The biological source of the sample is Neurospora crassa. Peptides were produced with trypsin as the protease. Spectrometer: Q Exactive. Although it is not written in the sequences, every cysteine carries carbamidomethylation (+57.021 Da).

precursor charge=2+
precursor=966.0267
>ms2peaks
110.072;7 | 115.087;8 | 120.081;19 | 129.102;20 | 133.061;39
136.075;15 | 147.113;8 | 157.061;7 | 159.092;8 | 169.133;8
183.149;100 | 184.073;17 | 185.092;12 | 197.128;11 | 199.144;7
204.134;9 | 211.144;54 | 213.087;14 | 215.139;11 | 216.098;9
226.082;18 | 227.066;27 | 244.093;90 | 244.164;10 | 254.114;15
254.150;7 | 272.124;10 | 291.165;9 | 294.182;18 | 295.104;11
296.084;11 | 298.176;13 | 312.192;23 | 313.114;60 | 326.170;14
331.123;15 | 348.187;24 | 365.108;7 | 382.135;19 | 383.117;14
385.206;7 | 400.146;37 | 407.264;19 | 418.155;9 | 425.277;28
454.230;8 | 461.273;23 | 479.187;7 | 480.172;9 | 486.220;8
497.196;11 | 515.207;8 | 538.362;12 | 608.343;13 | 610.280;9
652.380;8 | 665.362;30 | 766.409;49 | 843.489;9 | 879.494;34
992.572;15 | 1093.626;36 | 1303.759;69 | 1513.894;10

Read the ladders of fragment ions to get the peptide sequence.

Precursor record: m/z 966.0267 | charge 2+ | neutral mass 1930.039 Da.

Reading the y ions from the C-terminus, with water plus a proton (19.018) as the start:
y1 147.113: +128.095 = K
y2 204.134: +57.021 = G
y3 291.165: +87.031 = S
y4 348.187: +57.022 = G
y5 461.273: +113.086 = L/I
y6 608.343: +147.070 = F
y7 665.362: +57.019 = G
y8 766.409: +101.047 = T
y9 879.494: +113.085 = L/I
y10 992.572: +113.078 = L/I
y11 1093.626: +101.054 = T
y13 1303.759: +210.133 = a gap that fits L/I + P (order open)
y15 1513.894: +210.135 = a gap that fits L/I + P (order open)
Step from the last y ion to MH+: 417.15 = a gap, left open

b series read N-terminus first; origin at a proton (1.007):
b2 244.093: +243.086 = a gap that fits D + Q, or E + N, or G + W (order open)
b3 331.123: +87.030 = S
b4 418.155: +87.032 = S
b5 515.207: +97.052 = P

b 515.207 plus y 1303.759 differs from the neutral mass plus two protons by 113.09 = L/I

The steps fix <243.086>SSPL<210.133>TLLTGFLGSGK, where a mass stands for residues that they leave open. L is written for L/I.

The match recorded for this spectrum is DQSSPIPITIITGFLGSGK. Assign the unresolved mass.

243.086 Da is DQ, whose residues add up to 243.086.
210.133 Da is PI, whose residues add up to 210.137.
Whole peptide: calculated 1930.041 Da, measured 1930.039.

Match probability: 99%
Ions assigned:
120.08 → Imm-F
129.10 → y1-18
147.11 → y1
183.15 → int. PI-28
185.09 → int. SP
197.13 → int. IT-18
204.13 → y2
211.14 → int. PI
215.14 → int. IT
216.10 → a2
226.08 → b2-18
227.07 → b2-17
244.09 → b2
254.11 → int. SSP-18
272.12 → int. SSP
291.17 → y3
294.18 → int. PIT-18
298.18 → int. SPI
312.19 → int. PIT
313.11 → b3-18
331.12 → b3
348.19 → y4
385.21 → int. SSPI
400.15 → b4-18
418.16 → b4
425.28 → int. IPIT
461.27 → y5
497.20 → b5-18
515.21 → b5
538.36 → int. PITII
608.34 → y6
610.28 → b6-18
652.38 → y13(2+)
665.36 → y7
766.41 → y8
879.49 → y9
992.57 → y10
1093.63 → y11
1303.76 → y13
1513.89 → y15